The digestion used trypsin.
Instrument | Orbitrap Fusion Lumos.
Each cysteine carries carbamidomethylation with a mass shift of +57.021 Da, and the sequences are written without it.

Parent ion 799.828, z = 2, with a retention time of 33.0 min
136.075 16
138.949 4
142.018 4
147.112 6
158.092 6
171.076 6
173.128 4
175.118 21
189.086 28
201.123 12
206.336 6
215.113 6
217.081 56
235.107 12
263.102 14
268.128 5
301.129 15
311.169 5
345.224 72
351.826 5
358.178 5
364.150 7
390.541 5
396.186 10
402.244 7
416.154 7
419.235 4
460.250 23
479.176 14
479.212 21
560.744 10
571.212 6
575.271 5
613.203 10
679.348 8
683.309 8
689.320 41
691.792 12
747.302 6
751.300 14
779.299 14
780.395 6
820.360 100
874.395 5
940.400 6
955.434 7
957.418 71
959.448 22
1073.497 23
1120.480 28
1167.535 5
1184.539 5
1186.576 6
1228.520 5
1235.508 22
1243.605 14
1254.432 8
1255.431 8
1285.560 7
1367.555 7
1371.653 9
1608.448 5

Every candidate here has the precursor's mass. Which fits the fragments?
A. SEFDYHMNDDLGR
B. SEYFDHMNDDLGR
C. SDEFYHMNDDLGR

A = SEFDYHMNDDLGR. The matched b and y ions number 17 for A, 12 for B and 13 for C.

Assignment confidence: 99%
Assigned peaks: {"820.360": "y7", "345.224": "y3", "957.418": "y8", "217.081": "b2", "689.320": "y6", "189.086": "a2", "1120.480": "y9", "460.250": "y4", "1235.508": "y10", "479.212": "y8++", "175.118": "y1", "136.075": "imm Y", "301.129": "int. YH", "479.176": "b4", "263.102": "int. FD", "751.300": "a6", "779.299": "b6", "235.107": "int. FD-CO", "691.792": "y11++", "560.744": "y9++", "1255.431": "b10 isotope", "1254.432": "b10", "364.150": "b3", "416.154": "int. DYH", "158.092": "y1-NH3", "940.400": "y8-NH3", "747.302": "y12-H2O++", "215.113": "y2-NH3", "575.271": "y5"}